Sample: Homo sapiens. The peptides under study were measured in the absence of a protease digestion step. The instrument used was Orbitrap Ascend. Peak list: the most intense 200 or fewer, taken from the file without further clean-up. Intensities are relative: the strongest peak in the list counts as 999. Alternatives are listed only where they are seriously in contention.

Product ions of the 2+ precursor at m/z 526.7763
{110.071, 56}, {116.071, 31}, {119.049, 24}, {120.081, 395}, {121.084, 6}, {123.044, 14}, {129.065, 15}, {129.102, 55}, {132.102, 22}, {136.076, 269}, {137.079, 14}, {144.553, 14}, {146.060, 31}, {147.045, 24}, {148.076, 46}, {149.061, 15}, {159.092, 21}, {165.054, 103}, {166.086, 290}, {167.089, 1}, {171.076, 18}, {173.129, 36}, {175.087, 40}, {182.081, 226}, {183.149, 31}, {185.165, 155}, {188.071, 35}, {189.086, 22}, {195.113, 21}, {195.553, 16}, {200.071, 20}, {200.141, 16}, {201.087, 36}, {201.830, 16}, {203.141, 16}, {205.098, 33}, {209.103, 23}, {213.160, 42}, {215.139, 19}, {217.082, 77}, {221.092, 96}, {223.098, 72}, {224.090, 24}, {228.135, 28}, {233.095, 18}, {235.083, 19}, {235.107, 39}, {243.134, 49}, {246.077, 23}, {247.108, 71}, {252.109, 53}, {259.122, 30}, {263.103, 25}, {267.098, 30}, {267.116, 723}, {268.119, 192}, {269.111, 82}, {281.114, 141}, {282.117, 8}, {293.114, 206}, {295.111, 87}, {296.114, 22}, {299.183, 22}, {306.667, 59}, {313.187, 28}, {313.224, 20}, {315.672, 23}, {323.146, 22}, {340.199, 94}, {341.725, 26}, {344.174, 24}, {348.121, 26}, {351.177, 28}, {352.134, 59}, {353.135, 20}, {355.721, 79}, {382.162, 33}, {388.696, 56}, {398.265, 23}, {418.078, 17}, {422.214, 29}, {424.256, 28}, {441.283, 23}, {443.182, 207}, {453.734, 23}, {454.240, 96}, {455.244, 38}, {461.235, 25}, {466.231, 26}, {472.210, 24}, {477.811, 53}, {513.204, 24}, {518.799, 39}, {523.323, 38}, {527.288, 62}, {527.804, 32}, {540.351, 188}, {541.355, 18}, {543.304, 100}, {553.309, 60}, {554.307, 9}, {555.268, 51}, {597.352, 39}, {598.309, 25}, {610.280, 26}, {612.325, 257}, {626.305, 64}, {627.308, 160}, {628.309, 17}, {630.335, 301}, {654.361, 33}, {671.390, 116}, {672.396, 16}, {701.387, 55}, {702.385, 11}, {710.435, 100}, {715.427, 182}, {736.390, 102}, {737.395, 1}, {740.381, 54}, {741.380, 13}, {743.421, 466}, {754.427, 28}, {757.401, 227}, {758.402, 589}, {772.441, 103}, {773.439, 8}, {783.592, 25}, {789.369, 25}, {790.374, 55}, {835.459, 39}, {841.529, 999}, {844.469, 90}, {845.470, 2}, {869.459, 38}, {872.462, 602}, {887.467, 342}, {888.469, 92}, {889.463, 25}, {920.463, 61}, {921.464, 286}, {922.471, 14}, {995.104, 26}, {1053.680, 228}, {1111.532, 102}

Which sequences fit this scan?
KALQVMTDF 99%

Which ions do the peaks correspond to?
120.081 -> immonium F, 121.084 -> immonium F M+1, 148.076 -> y1-H2O, 166.086 -> y1, 167.089 -> y1 M+1, 200.141 -> b2, 263.103 -> y2-H2O, 281.114 -> y2, 282.117 -> y2 M+1, 313.224 -> b3, 382.162 -> y3, 424.256 -> b4-NH3, 441.283 -> b4, 513.204 -> y4, 523.323 -> b5-NH3, 540.351 -> b5, 541.355 -> b5 M+1, 654.361 -> b6-NH3, 671.390 -> b6, 672.396 -> b6 M+1, 754.427 -> b7-H2O, 772.441 -> b7, 773.439 -> b7 M+1, 869.459 -> b8-H2O, 887.467 -> b8, 888.469 -> b8 M+1
Probably co-isolated: MYGFVNHAL/2 at m/z 526.26, with 132.102 -> y1, 203.141 -> y2, 295.111 -> b2, 340.199 -> y3, 352.134 -> b3, 454.240 -> y4, 553.309 -> y5, 757.401 -> y7, 920.463 -> y8